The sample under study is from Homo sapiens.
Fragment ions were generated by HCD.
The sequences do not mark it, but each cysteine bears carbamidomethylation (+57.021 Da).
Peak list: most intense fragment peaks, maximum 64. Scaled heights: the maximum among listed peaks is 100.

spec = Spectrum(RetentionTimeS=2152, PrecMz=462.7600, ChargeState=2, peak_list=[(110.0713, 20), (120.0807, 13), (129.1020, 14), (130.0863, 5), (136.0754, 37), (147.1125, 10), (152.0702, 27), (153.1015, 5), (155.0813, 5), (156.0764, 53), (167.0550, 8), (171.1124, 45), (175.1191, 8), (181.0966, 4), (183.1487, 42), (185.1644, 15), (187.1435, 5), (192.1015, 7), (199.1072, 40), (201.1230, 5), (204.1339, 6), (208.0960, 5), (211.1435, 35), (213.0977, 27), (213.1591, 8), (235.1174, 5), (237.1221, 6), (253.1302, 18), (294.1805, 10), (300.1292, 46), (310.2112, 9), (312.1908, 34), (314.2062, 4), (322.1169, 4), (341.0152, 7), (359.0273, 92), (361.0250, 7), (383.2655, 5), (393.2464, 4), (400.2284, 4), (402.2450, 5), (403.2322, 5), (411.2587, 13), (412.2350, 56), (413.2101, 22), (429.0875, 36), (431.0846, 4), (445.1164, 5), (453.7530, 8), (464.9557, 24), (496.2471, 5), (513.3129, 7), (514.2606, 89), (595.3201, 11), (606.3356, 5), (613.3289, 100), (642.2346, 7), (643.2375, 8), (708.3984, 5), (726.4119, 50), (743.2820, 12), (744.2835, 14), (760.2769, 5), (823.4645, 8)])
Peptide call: TPIVTLSGH [99%]
Elemental formula: C41H69N11O13
Theoretical neutral mass: 923.5076 Da
Precursor error: -2.4 ppm
Explained intensity: 64%
Backbone bonds with an ion: 8 of 8
From protein: Ribosome biogenesis protein WDR12 (WDR12, Q9GZL7)
Location: 248-256
Taxon: Homo sapiens
Observed mass: 923.505 Da
Order taken from the database: none
Assigned peaks:
110.0713  imm(H)
156.0764  y1
171.1124  a2
181.0966  b2-H2O
183.1487  int. PI-CO
185.1644  int. IV-CO
199.1072  b2
201.1230  int. VT
211.1435  int. PI
213.0977  y2
213.1591  int. IV
294.1805  b3-H2O
300.1292  y3
310.2112  int. PIV
312.1908  b3
314.2062  int. IVT
383.2655  a4
393.2464  b4-H2O
403.2322  y8-H2O++
411.2587  b4
412.2350  y8++
413.2101  y4
453.7530  precursor-H2O++
496.2471  y5-H2O
514.2606  y5
595.3201  y6-H2O
613.3289  y6
708.3984  y7-H2O
726.4119  y7
823.4645  y8